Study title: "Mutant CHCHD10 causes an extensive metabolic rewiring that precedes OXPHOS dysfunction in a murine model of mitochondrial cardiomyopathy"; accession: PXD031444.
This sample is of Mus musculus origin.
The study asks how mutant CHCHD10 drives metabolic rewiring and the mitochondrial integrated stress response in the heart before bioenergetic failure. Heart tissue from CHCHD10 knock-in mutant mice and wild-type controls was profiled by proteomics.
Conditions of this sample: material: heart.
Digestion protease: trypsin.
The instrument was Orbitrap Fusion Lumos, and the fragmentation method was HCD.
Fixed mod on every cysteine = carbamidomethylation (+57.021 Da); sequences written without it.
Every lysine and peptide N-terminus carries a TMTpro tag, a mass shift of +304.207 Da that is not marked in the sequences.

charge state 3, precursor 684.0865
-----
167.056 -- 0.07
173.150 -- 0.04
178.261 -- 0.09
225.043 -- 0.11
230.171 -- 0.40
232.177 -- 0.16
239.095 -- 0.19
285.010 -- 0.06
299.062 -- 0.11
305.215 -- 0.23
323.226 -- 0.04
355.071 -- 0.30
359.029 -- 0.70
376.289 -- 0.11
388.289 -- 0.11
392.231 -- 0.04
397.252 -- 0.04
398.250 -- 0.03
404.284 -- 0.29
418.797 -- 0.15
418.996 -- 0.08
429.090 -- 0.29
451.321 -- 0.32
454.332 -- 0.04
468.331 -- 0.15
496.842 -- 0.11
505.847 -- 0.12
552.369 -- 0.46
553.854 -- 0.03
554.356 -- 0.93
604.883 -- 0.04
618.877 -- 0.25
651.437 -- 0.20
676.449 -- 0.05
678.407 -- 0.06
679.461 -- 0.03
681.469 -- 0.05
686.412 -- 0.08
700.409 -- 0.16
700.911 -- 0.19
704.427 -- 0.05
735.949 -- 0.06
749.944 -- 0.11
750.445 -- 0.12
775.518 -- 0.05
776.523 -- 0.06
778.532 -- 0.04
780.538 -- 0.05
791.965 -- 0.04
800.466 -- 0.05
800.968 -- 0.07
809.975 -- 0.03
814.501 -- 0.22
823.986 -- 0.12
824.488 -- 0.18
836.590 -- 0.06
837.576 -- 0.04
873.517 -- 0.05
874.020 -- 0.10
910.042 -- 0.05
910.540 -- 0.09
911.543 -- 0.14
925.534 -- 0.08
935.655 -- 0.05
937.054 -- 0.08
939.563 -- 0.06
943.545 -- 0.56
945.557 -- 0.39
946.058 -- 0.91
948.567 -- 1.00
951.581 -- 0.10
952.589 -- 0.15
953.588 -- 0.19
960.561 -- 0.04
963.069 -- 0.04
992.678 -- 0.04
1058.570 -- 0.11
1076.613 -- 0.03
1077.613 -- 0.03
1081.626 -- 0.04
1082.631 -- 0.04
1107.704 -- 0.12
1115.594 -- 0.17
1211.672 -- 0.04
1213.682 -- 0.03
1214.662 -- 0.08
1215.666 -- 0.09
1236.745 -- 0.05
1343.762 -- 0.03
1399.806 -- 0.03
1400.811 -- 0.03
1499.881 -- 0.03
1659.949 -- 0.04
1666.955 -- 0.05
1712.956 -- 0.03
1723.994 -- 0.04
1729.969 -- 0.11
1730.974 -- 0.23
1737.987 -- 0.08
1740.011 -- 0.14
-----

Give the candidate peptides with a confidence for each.
VKVGN[Deamidated]EYVTK
Reliability: secure
Close rivals: -

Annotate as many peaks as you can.
305.215 = intact tag; 376.289 = a1; 404.284 = b1; 418.797 = b2++; 451.321 = y1; 468.331 = b3++; 496.842 = b4++; 552.369 = y2; 554.356 = b5++; 618.877 = b6++; 651.437 = y3; 678.407 = p-NH3+++; 700.409 = b7++; 700.911 = b7++ isotope; 704.427 = int. KVGN[Deamidated]; 749.944 = b8++; 750.445 = b8++ isotope; 800.466 = b9++; 800.968 = b9++ isotope; 814.501 = y4; 823.986 = y9++; 824.488 = y9++ isotope; 836.590 = b2; 925.534 = y5-H2O; 935.655 = b3; 943.545 = y5; 992.678 = b4; 1058.570 = y6; 1107.704 = b5; 1115.594 = y7; 1214.662 = y8; 1215.666 = y8 isotope; 1236.745 = b6; 1399.806 = b7; 1400.811 = b7 isotope

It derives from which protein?
Myosin-2 (Myh2, G3UW82), residues 407 to 416 (not unique: other genes encoding it, 7).